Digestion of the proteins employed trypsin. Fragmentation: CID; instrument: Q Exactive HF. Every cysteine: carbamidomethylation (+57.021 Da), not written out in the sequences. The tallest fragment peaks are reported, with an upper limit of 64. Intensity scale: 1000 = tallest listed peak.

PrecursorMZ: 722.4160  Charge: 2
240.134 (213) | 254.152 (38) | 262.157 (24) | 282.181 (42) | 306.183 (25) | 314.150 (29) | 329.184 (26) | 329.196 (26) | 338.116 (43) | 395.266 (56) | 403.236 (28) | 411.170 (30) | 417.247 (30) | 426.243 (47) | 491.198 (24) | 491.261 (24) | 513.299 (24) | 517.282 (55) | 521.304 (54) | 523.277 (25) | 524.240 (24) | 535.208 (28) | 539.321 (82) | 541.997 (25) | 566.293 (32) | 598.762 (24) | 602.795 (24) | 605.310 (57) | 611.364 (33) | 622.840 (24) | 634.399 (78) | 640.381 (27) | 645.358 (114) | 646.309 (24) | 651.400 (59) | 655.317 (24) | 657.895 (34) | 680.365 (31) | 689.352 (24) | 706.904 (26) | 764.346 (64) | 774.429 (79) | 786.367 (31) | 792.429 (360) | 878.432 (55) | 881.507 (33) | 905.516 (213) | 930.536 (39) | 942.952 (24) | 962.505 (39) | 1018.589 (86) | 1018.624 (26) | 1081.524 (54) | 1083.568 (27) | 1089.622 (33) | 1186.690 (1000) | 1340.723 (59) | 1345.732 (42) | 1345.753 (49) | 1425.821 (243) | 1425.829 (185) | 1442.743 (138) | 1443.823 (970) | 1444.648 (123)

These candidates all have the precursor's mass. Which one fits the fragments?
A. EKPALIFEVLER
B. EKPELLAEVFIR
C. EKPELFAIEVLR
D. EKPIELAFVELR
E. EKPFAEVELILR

Option A, EKPALIFEVLER. b and y ions matched: 9 for A, 3 for B, 3 for C, 4 for D and 3 for E.

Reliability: 0.99
Assignments:
1186.69 → y10+
1443.82 → parent+
792.43 → y6+
905.52 → y7+
240.13 → b2-H2O+
645.36 → y5+
1018.59 → y8+
539.32 → b5+
634.40 → b6-H2O+
395.27 → PALI internal
521.30 → b5-H2O+
282.18 → PAL internal
657.90 → y11++
1089.62 → y9+
417.25 → y3+